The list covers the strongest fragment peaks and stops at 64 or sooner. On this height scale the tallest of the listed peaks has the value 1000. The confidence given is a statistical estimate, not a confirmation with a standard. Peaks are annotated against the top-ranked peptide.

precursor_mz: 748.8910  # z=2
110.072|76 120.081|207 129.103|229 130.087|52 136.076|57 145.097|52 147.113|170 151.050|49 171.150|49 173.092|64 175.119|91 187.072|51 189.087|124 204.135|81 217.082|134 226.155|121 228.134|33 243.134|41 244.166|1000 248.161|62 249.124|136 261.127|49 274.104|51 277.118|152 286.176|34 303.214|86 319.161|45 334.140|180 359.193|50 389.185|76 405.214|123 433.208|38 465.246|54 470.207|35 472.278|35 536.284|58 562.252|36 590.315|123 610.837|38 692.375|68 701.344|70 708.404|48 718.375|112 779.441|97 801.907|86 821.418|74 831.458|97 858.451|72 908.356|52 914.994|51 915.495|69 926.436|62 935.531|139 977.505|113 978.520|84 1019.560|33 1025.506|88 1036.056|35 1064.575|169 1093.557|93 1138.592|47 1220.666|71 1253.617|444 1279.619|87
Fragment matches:
H immonium: 110.072
F immonium: 120.081
y_1-H2O+: 129.103
y_1-NH3+: 130.087
y_1+: 147.113
int(EG): 187.072
y_2-H2O+: 226.155
int(GVA): 228.134
y_2+: 244.166
a_2+: 249.124
b_2+: 277.118
b_3+: 334.140
y_3+: 359.193
a_4+: 405.214
b_4+: 433.208
int(HVID): 465.246
y_4+: 472.278
b_5+: 562.252
y_12++: 610.837
y_6+: 708.404
y_7+: 779.441
b_9+: 926.436
y_9+: 935.531
b_10+: 1025.506
y_10+: 1064.575
b_11+: 1138.592
y_12+: 1220.666
b_12+: 1253.617
Assignment: FEGVEGVAHVIDPK (prob. 99%)
Modifications: none
Cleavages seen: 11 of 13
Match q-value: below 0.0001
Source protein: Dynein heavy chain, cytoplasmic (Dhc64C, P37276)
Protein positions: 2230-2243
Taxon: Drosophila melanogaster

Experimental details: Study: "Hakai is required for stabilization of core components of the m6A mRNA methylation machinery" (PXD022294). The sample derives from Drosophila melanogaster. Conditions of this sample: strain: S2R+; material: cells; genotype: control knockdown (lacZ dsRNA). The digestion used trypsin. Note that the data were acquired on Q Exactive Plus with HCD fragmentation.